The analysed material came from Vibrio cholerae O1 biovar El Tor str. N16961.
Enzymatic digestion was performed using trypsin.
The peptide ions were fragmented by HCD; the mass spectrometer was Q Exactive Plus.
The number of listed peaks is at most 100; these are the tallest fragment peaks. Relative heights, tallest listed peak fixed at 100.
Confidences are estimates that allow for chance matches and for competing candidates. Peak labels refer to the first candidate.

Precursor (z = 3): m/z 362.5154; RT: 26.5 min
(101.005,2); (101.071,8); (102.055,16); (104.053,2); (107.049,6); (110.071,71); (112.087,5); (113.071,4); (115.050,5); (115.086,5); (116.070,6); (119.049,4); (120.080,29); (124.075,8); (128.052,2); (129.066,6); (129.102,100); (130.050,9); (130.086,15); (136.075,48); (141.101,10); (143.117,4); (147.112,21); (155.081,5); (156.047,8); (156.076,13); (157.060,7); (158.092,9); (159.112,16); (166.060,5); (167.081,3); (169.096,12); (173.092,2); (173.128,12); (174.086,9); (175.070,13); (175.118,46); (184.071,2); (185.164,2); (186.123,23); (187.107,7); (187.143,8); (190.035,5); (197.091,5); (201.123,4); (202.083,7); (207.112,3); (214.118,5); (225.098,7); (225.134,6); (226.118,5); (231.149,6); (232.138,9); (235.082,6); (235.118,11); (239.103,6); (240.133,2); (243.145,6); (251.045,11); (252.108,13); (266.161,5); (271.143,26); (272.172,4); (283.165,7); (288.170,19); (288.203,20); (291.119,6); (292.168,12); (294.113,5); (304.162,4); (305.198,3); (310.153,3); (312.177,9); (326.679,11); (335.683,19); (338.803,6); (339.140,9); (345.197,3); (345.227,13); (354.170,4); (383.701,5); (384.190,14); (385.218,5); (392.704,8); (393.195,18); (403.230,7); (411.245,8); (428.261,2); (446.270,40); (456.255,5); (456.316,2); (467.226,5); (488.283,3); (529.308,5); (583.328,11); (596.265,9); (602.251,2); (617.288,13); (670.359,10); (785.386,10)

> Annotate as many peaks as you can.
y1	175.118
y2	232.138
y5	583.328
y5 2+	292.168
y7	785.386
y7 2+	393.195
b2	202.083
y1-NH3	158.092
y5-H2O 2+	283.165
y7-H2O 2+	384.190
b2-H2O	184.071
a2	174.086
internal-DTLH	467.226
immonium H	110.071
immonium R-NH3	112.087

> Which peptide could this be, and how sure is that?
NSVSDTLHGR (0.90)

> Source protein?
MshQ (mshQ, A0A6G8MW54), residues 294 to 303; it is shared, with other genes numbering 2.

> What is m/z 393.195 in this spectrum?
m/z 393.195 is y7 2+: the last 7 residues (SDTLHGR), charge 2+.